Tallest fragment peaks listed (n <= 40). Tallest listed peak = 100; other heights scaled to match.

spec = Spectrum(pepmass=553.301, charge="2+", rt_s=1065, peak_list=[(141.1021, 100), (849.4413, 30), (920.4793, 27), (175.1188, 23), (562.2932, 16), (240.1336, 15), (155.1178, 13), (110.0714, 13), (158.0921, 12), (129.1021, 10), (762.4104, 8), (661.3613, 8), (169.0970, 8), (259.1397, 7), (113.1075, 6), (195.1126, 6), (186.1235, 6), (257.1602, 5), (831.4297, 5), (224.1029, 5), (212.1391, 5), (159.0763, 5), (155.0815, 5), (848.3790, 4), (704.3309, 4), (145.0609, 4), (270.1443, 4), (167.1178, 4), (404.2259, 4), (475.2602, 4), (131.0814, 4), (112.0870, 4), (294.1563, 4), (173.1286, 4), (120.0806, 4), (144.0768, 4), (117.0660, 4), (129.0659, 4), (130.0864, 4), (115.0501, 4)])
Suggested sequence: (+57.02)-KASTVSAGATR (confidence 75%); K(+57.02)ASTVSAGATR (confidence 15%)
The doubt is over which residue is modified.
Measured neutral mass: 1104.587 Da
Interpreted peaks for the first candidate: immonium R-NH3 = 112.09 | internal AG = 129.07 | internal AS-CO = 131.08 | y1-NH3+ = 158.09 | internal AS = 159.08 | y1+ = 175.12 | b1+ = 186.12 | b2-NH3+ = 240.13 | b2+ = 257.16 | y2-NH3+ = 259.14 | y4+ = 404.23 | y5+ = 475.26 | y6+ = 562.29 | y7+ = 661.36 | y8+ = 762.41 | y9-H2O+ = 831.43 | y9+ = 849.44 | y10+ = 920.48

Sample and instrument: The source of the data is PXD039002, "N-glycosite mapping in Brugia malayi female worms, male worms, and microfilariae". Organism(s): Brugia malayi. Proteins were proteolysed with trypsin. MS/MS on Q Exactive, fragmentation by HCD.